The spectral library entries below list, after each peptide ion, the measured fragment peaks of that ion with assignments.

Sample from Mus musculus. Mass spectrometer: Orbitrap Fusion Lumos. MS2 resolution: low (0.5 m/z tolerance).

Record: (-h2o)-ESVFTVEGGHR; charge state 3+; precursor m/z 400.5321
765.4 6.9 / 755.4 13.8 [y7+] / 655.4 14.2 [y6+ 13C] / 654.3 39.1 [y6+] / 626.4 8.7 / 557.3 5.8 /
556.3 28.7 [y5+ 13C] / 555.3 100.0 [y5+] / 541.4 11.3 / 539.3 5.9 / 538.2 12.5 / 537.3 17.3 /
523.4 8.7 / 482.2 10.6 / 440.4 7.7 / 427.2 18.1 / 426.2 59.7 [y4+] / 424.3 6.1 /
419.0 23.5 / 409.2 6.7 [y4-NH3+] / 383.1 16.8 / 382.1 10.4 / 381.2 6.5 / 380.3 6.2 /
369.1 8.8 / 366.2 6.4 / 342.4 6.1 / 335.1 12.4 / 330.2 7.8 / 312.2 8.1 [y2+] /
302.2 11.2 / 290.1 7.3 / 277.2 6.1 / 269.2 15.8 / 262.1 8.1 / 261.2 6.8 /
253.0 7.0 / 252.2 13.3 / 249.1 14.8 / 233.1 5.8 / 231.2 16.9 / 221.1 22.0 /
219.1 6.4 / 214.0 7.5 / 201.2 18.5 / 199.1 14.0 [b2+] / 185.2 9.5 [y3++] / 183.1 6.9 /
181.0 6.0 [b2-H2O+] / 176.1 30.2 / 175.1 40.6 [y1+] / 174.2 6.5 / 173.1 68.1 / 171.1 28.3 [a2+] /
159.0 9.7 / 158.1 8.6 / 157.1 11.2 / 147.1 17.0 / 136.1 8.9 / 130.1 24.0 /
129.1 35.0 / 126.1 8.1 / 121.1 9.5 / 120.2 40.5 [imm. F]
Reliability: 99%

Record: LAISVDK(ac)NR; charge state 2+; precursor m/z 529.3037
874.5 16.6 [y7+ 13C] / 873.5 37.2 [y7+] / 813.3 27.7 / 761.4 36.5 [y6+ 13C] / 760.5 57.7 [y6+] / 682.4 26.0 /
673.4 32.3 [y5+] / 665.3 17.2 / 648.1 15.9 / 585.4 18.8 / 583.3 32.0 / 574.4 33.8 [y4+] /
511.8 47.0 / 510.6 22.1 / 493.0 21.6 / 475.8 21.3 / 475.1 37.1 / 467.3 26.1 /
466.2 18.2 [b5-H2O+] / 457.9 30.8 / 455.2 24.8 / 454.1 32.2 / 453.1 23.4 / 440.2 18.8 /
439.3 17.5 / 437.2 18.9 [y7++] / 432.0 17.9 / 430.8 35.9 / 427.0 17.8 / 422.7 21.7 /
420.1 22.5 / 416.9 18.8 / 414.0 19.1 / 411.7 22.5 / 400.8 30.0 / 389.9 27.4 /
383.0 18.9 / 374.9 16.7 / 359.1 24.4 / 354.5 17.1 / 348.9 18.1 / 344.9 16.7 /
340.3 18.0 / 339.2 60.9 / 338.2 100.0 / 337.0 18.4 / 328.2 17.8 / 326.0 23.9 /
324.1 15.5 / 321.1 19.8 / 290.1 16.4 / 265.1 15.7 / 245.1 18.5 / 244.1 20.7 /
226.1 21.3 / 209.2 19.5 / 186.2 23.4 / 185.1 43.4 [b2+] / 175.1 56.2 [y1+] / 159.0 27.5 /
157.2 53.7 [a2+] / 136.1 30.1 / 129.1 20.9 / 127.1 17.7
Reliability: 99%